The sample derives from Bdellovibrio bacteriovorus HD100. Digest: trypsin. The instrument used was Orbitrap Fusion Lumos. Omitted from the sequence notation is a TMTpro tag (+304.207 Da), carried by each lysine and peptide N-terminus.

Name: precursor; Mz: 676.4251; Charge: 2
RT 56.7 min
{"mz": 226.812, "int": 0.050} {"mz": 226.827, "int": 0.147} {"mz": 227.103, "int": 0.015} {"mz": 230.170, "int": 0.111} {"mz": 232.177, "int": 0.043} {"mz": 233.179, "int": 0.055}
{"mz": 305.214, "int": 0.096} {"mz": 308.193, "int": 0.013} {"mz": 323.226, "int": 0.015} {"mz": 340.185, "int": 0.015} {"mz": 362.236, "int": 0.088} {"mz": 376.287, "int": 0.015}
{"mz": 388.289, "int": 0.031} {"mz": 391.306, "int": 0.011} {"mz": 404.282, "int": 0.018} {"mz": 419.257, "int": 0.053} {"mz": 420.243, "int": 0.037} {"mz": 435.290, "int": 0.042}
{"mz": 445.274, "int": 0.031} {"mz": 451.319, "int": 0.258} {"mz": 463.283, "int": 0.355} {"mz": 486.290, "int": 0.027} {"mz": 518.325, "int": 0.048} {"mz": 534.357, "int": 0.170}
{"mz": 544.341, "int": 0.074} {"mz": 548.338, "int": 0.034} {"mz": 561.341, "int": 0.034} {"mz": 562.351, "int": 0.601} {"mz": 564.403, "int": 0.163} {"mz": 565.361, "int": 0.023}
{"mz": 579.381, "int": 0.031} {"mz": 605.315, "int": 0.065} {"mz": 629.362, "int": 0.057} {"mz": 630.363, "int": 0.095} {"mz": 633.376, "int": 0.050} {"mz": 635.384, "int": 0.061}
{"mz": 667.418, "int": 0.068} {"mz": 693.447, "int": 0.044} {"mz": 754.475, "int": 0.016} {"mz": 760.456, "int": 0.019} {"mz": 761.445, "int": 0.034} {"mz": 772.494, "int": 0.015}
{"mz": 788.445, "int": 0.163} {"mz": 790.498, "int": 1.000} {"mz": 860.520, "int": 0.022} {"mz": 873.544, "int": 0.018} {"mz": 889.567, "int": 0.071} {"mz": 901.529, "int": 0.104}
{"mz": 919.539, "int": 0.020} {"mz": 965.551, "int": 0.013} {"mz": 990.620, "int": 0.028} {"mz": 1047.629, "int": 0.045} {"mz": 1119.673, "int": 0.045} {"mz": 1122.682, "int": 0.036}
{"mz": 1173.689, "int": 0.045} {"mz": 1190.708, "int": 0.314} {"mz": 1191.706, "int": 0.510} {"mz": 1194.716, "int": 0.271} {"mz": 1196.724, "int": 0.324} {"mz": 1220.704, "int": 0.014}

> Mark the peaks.
451.32: y1 +K | 564.40: y2 +L | 693.45: y3 +E | 790.50: y4 +P | 889.57: y5 +V | 990.62: y6 +T | 362.24: b1 +G | 463.28: b2 +T | 562.35: b3 +V | 788.45: b5 +PE | 901.53: b6 +L | 772.49: y4-18 | 445.27: b2-18 | 544.34: b3-18 | 435.29: a2 | 534.36: a3 | 760.46: a5 | 667.42: p-18^2+ | 227.10: PE internal | 340.19: PEL internal | 305.21: cleaved tag

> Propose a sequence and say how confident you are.
GTVPELK (confidence 0.99)

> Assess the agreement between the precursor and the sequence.
By calculation the m/z is 676.4257, which means an error of -0.8 ppm.

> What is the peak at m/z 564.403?
At m/z 564.403 the ion is y2, which denotes the last 2 residues (LK), charge 1+.

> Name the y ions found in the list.
y1, y2, y3, y4, y5 and y6.